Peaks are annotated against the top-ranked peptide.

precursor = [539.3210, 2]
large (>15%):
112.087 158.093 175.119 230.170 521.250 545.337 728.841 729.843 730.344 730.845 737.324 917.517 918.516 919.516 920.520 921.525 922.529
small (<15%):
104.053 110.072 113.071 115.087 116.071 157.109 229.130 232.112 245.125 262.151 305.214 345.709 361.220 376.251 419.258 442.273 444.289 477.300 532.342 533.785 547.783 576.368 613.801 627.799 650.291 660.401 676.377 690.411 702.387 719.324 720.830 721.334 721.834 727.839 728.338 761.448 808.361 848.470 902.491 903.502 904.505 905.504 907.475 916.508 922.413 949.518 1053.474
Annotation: 175.119 -> y1+ | 158.093 -> y1-NH3+ | 112.087 -> imm R-NH3 | 690.411 -> b4+ | 305.214 -> intact tag | 477.300 -> b2+ | 761.448 -> b5+ | 576.368 -> b3+ | 376.251 -> b1+ | 229.130 -> y2-NH3+ | 702.387 -> y7+ | 157.109 -> y1-H2O+
Peptide: [TMTpro]-ATVNAAAR - 0.99
Modified residues: a TMTpro tag on the N-terminus; Explained intensity: 22%; Cleavages seen: 6 of 7; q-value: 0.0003; Neutral mass: 1076.627 Da; Stretches of unproven order: none

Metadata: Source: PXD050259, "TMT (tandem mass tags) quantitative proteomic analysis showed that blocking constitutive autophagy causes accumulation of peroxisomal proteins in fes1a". Species of origin: Arabidopsis thaliana. The study asks how autophagy contributes to acquired thermotolerance in Arabidopsis lacking the HSP70 co-chaperone FES1a. atg7 and atg7 fes1a seedlings were heat-acclimated, exposed to lethal heat stress and allowed to recover for 24 h, with unstressed seedlings as controls, in three biological replicates. Proteomes were compared by TMT quantitative proteomics. Experimental condition: material: seedlings; medium: MS solid medium. Enzyme: trypsin. The measurements used Q Exactive HF as the mass spectrometer and HCD for fragmentation.